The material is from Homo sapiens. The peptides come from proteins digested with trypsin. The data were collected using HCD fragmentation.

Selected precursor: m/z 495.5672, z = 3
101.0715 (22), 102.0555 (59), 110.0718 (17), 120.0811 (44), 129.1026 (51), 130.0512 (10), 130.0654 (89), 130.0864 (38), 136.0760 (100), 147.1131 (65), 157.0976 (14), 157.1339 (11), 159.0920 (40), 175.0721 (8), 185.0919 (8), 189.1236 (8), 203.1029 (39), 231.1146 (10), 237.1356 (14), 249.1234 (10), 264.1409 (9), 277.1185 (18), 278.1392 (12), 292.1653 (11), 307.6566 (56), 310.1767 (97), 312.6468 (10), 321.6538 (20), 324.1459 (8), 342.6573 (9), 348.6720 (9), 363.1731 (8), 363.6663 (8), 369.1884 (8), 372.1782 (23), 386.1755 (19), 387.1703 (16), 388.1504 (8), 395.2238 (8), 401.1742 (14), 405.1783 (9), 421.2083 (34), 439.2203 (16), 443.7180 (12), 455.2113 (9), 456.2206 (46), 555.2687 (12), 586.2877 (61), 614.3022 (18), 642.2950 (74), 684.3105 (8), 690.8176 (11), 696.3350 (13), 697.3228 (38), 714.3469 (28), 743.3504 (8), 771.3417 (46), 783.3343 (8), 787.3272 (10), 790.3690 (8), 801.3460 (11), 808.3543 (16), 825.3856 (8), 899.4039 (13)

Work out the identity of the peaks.
147.1131 = y(1) +K, 310.1767 = y(2) +Y, 439.2203 = y(3) +E, 586.2877 = y(4) +F, 714.3469 = y(5) +Q, 185.0919 = b(2) +SP, 456.2206 = b(4) +RD, 642.2950 = b(5) +W, 321.6538 = b(5) 2+, 771.3417 = b(6) +E, 386.1755 = b(6) 2+, 899.4039 = b(7) +Q, 129.1026 = y(1)-H2O, 130.0864 = y(1)-NH3, 292.1653 = y(2)-H2O, 421.2083 = y(3)-H2O, 696.3350 = y(5)-H2O, 697.3228 = y(5)-NH3, 348.6720 = y(5)-H2O 2+, 825.3856 = y(6)-H2O, 690.8176 = y(10)-NH3 2+, 312.6468 = b(5)-H2O 2+, 157.0976 = a(2), 614.3022 = a(5), 743.3504 = a(6), 249.1234 = internal FE-CO, 277.1185 = internal FE, 369.1884 = internal PRD, 405.1783 = internal EQF, 555.2687 = internal PRDW, 684.3105 = internal PRDWE, 101.0715 = imm(Q), 102.0555 = imm(E), 120.0811 = imm(F), 136.0760 = imm(Y), 159.0920 = imm(W)

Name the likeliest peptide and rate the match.
SPRDWEQFEYK (confidence 0.99)

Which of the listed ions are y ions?
y1, y2, y3, y4 and y5.

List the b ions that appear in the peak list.
b2, b4, b5, b6 and b7.

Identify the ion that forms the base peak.
That's imm(Y) at m/z 136.0760, in other words the immonium ion of tyrosine.

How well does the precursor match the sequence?
The m/z should be 495.5650 in theory, so the error is +4.4 ppm.